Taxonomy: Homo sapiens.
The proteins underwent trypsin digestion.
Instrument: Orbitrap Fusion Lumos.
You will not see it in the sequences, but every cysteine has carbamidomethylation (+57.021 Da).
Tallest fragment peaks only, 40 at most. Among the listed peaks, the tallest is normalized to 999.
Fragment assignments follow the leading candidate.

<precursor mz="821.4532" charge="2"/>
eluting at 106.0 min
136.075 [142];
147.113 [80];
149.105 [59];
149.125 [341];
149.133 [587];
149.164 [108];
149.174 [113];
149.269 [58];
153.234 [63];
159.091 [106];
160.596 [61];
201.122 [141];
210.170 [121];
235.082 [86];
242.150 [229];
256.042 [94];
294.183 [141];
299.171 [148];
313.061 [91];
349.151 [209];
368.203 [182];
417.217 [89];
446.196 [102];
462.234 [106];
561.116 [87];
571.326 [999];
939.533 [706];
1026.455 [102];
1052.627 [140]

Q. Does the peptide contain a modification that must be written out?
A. No, there is none to report.

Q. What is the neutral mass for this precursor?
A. First m/z − 1.00728, then × 2: 1640.892 Da.

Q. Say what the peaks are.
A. y5 = 571.326; y9 = 939.533; b2 = 242.150; QGY internal = 349.151; b3 = 299.171; imm(Y) = 136.075; PPV internal = 294.183; b4 = 462.234; y1 = 147.113

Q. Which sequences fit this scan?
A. LQGYQLPSALPPVMK
Reliability: 0.99

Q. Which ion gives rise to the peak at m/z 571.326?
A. At m/z 571.326: y5, corresponding to the last 5 residues (PPVMK), charge 1+.

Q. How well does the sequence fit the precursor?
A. From the calculated m/z, 821.4553, an error of -2.5 ppm follows.